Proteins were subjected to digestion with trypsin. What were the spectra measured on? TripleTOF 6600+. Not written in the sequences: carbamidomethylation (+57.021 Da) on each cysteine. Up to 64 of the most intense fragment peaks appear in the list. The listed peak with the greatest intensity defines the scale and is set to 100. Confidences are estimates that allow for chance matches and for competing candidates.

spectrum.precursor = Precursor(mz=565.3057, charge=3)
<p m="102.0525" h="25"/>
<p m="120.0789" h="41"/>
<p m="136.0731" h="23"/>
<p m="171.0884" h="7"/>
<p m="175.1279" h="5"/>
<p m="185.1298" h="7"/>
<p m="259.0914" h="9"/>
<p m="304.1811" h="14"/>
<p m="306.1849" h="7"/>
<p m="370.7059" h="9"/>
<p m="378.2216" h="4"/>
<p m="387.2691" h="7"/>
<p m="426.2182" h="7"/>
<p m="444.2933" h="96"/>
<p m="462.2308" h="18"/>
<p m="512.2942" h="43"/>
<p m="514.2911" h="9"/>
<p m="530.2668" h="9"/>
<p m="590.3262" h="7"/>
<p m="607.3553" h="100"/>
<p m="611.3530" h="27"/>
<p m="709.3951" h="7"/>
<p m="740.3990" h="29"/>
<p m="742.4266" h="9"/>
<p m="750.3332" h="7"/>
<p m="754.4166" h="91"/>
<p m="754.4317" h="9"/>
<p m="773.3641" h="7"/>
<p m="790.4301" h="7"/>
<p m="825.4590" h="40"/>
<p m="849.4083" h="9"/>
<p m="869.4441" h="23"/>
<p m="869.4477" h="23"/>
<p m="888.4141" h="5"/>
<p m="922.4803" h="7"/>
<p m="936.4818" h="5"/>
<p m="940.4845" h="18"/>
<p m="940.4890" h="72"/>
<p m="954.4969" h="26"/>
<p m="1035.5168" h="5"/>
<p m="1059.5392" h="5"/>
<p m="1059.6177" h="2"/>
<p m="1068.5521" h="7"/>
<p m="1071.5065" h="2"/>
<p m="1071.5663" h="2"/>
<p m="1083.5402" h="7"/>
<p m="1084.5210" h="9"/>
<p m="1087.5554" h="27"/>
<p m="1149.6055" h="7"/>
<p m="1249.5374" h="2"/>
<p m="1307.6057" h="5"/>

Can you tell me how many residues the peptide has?
The peptide is 14 residues long.

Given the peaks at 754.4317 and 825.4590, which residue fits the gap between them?
Measured gap 71.0273 versus residue mass 71.0371: a match to alanine (A).

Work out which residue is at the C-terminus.
R = arginine.

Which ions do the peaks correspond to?
387.2691 y3 +LVR, 444.2933 y4 +G, 607.3553 y5 +Y, 304.1811 y5++, 754.4317 y6 +F, 825.4590 y7 +A, 954.4969 y8 +E, 1083.5402 y9 +E, 512.2942 b4, 611.3530 b5 +V, 306.1849 b5++, 740.3990 b6 +E, 370.7059 b6++, 869.4477 b7 +E, 940.4845 b8 +A, 1087.5554 b9 +F, 590.3262 y5-NH3, 936.4818 y8-H2O, 426.2182 b7-H2O++, 922.4803 b8-H2O, 462.2308 b8-NH3++, 259.0914 EE internal, 120.0789 immonium F, 136.0731 immonium Y

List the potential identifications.
QRINVEEAFYGLVR
Match confidence: 99%

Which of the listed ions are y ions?
y3, y4, y5, y6, y7, y8 and y9.